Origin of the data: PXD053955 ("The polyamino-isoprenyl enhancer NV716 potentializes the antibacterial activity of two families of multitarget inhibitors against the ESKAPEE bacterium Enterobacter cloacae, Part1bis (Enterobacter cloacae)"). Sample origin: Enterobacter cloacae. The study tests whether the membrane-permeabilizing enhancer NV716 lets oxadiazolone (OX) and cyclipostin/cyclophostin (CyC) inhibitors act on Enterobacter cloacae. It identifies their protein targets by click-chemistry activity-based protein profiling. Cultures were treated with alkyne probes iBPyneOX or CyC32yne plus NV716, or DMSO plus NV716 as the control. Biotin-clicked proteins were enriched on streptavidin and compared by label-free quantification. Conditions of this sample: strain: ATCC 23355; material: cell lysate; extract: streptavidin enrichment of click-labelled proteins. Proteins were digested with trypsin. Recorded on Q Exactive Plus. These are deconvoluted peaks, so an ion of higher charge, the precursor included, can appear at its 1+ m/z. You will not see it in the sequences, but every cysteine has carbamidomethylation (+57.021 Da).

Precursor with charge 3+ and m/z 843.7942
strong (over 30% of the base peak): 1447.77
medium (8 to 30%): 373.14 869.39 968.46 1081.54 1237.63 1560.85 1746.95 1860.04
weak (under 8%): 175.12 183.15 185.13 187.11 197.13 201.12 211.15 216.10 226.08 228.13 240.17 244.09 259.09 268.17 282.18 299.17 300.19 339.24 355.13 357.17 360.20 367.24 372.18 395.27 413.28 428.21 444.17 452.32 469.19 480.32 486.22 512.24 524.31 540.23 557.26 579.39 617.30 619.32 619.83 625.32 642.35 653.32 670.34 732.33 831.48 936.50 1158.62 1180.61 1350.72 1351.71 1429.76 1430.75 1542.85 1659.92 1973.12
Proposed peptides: {"ALNEEIISVLPLGVLVHDQEANR": "99%"}
Modifications: none; Elemental formula: C111H185N31O36; Theoretical neutral mass: 2528.3599 Da; Mass error: +0.4 ppm; Bond coverage: 19 of 22; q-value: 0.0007; From protein: Phosphotransferase RcsD (rcsD, A0ABD0BS54); Location: 357-379; Species: Enterobacter cloacae; Observed mass: 2528.361 Da; Stretches of unproven order: A1-L2, Q19-E20, A21-N22
Identified fragments: 1447.77 [y(13)], 1560.85 [y(14)], 1746.95 [y(16)], 1860.04 [y(17)], 1081.54 [y(9)], 869.39 [y(7)], 968.46 [y(8)], 1237.63 [y(11)], 373.14 [internal NEE], 557.26 [b(5)], 244.09 [internal NE], 617.30 [y(5)], 282.18 [internal ISV-H2O], 732.33 [y(6)], 670.34 [b(6)], 1973.12 [y(18)], 367.24 [internal PLGV], 300.19 [internal ISV], 653.32 [b(6)-NH3], 1180.61 [y(10)], 1659.92 [y(15)], 486.22 [internal LNEE], 185.13 [b(2)], 299.17 [b(3)], 619.32 [y(11)^2+], 540.23 [b(5)-NH3], 428.21 [b(4)], 175.12 [y(1)], 413.28 [internal IISV], 187.11 [internal SV], 268.17 [internal PLG], 1350.72 [y(12)], 201.12 [internal IS], 579.39 [internal PLGVLV], 360.20 [y(3)], 444.17 [internal DQEA], 226.08 [internal NE-H2O], 1430.75 [y(13)-NH3], 1542.85 [y(14)-H2O], 228.13 [internal LN], 211.15 [internal LP], 259.09 [internal EE], 372.18 [internal EEI], 216.10 [internal NE-CO], 183.15 [internal LP-CO], 642.35 [a(6)], 1429.76 [y(13)-H2O], 355.13 [internal NEE-H2O]